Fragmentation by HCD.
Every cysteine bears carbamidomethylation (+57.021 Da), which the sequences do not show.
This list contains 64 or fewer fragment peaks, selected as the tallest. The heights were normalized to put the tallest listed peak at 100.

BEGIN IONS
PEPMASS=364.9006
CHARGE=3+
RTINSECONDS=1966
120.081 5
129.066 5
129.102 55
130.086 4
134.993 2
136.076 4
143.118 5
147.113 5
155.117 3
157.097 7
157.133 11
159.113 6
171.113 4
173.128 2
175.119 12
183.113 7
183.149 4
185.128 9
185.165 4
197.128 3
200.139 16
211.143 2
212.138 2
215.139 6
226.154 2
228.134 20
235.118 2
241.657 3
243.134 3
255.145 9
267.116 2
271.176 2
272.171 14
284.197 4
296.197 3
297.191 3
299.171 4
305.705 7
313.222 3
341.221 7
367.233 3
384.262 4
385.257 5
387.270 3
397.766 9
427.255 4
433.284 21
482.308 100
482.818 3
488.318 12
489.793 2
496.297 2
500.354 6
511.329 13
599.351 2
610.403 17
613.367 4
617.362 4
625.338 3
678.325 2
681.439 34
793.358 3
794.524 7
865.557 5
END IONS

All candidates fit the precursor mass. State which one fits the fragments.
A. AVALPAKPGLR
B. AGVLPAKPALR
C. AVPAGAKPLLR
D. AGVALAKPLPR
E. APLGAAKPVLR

The answer is D. Matched b and y ion counts: 3 for A, 8 for B, 3 for C, 18 for D and 3 for E.

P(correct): 99%
Annotation:
482.308 → y4
129.102 → internal-GV-28
681.439 → y6
433.284 → y8^2+
228.134 → b3
610.403 → y5
200.139 → a3
272.171 → y2
511.329 → y10^2+
175.119 → y1
157.133 → internal-AL-28
185.128 → internal-AL
397.766 → y7^2+
255.145 → y2-17
305.705 → y5^2+
341.221 → y6^2+
157.097 → internal-GV
794.524 → y7
865.557 → y8
129.066 → b2
143.118 → internal-VA-28
385.257 → y3
171.113 → internal-VA
299.171 → b4
384.262 → internal-ALAK
284.197 → internal-VAL
183.149 → internal-PL-28
313.222 → internal-LAK
241.657 → y4^2+
297.191 → b7-18^2+
482.818 → y9^2+
211.143 → internal-PL
226.154 → internal-KP
271.176 → a4